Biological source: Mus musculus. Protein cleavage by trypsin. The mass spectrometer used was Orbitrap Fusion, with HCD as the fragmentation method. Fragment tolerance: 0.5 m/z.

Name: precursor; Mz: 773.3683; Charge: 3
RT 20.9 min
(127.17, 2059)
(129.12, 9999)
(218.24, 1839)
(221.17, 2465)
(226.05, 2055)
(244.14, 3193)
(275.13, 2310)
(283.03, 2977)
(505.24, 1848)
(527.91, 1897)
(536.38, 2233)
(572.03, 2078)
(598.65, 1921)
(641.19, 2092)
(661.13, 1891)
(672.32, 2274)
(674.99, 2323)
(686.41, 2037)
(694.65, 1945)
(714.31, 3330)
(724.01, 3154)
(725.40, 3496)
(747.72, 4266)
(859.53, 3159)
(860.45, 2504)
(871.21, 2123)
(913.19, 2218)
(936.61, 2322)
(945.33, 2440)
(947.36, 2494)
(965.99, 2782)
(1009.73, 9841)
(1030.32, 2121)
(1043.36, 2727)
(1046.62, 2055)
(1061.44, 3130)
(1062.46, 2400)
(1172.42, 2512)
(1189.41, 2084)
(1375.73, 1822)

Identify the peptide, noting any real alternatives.
GDKPEAETDSVQMANEELRAK
Match confidence: 99%

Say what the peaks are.
129.12 [y1-H2O] | 218.24 [y2] | 244.14 [y4^2] | 283.03 [b3-H2O] | 641.19 [y17^3] | 694.65 [b13^2] | 859.53 [y7] | 1009.73 [y18^2] | 1030.32 [b10] | 1061.44 [y9] | 1062.46 [y9+i] | 1189.41 [y10] | 1375.73 [y12]

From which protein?
Janus kinase and microtubule-interacting protein 1 (Jakmip1, Q8BVL9), residues 9 to 29.

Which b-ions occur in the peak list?
b10 and b13.